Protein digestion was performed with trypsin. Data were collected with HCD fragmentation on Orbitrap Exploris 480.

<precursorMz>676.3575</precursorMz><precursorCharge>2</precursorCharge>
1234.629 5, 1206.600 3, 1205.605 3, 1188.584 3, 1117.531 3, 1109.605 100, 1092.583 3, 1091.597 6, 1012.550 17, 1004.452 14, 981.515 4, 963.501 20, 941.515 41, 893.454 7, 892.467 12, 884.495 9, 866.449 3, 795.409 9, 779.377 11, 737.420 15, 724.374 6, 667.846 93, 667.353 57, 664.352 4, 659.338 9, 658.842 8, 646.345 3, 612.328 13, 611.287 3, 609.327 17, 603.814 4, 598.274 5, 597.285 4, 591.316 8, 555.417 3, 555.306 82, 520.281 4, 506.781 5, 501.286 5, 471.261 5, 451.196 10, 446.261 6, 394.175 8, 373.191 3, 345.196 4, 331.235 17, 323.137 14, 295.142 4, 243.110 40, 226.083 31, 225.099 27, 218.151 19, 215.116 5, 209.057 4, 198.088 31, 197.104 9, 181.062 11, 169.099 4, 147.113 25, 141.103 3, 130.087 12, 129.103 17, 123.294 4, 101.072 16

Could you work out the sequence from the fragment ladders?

Taking the precursor at m/z 676.3575 with its charge of 2+, we get a neutral mass of 1350.700 Da.

y-ion ladder, read starting at the C-terminus, from H2O plus a proton (19.018):
y1 147.113: +128.095 = K
y2 218.151: +71.038 = A
y3 331.235: +113.084 = L/I
y4 446.261: +115.026 = D
y5 609.327: +163.066 = Y
y6 737.420: +128.093 = K
y7 884.495: +147.075 = F
y8 941.515: +57.020 = G
y9 1012.550: +71.035 = A
y10 1109.605: +97.055 = P
The whole peptide (MH+) lies 242.10 above the last y ion, matching a mass that would fit N + Q

Series: b; read from: N-terminus; start: a proton (1.007):
b2 243.110: +242.103 = a mass that would fit N + Q
b 1205.605: +962.495 = a gap, not read here
Final b -> MH+ less water: 128.09 = K

Combined: <242.103>PAGFKYDLAK. These steps give only the mass of each gap. L stands for leucine or isoleucine, which have the same mass.

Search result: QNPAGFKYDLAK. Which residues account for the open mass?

The gap of 242.103 is QN, calculated 242.102.
Total: 1350.693 Da calculated, 1350.700 Da from the precursor.

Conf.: 99%
Annotation: 1109.605: y10, 667.846: prec-NH3²⁺, 555.306: y10²⁺, 667.353: prec-H2O²⁺, 941.515: y8, 243.110: b2, 226.083: b2-NH3, 225.099: b2-H2O, 147.113: y1, 218.151: y2, 609.327: y5, 331.235: y3, 1012.550: y9, 129.103: y1-H2O, 101.072: a1, 737.420: y6, 1004.452: b9-NH3, 323.137: b3-NH3, 612.328: y11²⁺, 130.087: y1-NH3, 451.196: b5-NH3, 884.495: y7, 394.175: b4-NH3, 591.316: y5-H2O, 446.261: y4, 1091.597: y10-H2O, 215.116: a2, 506.781: y9²⁺, 471.261: y8²⁺, 501.286: int. PAGFK, 664.352: int. PAGFKY, 597.285: b6-H2O, 603.814: y11-NH3²⁺, 520.281: int. KYDL, 169.099: int. PA, 141.103: int. PA-CO, 1092.583: y10-NH3, 1117.531: b10-NH3, 373.191: int. PAGF, 1206.600: b11 M+1, 1205.605: b11, 1188.584: b11-NH3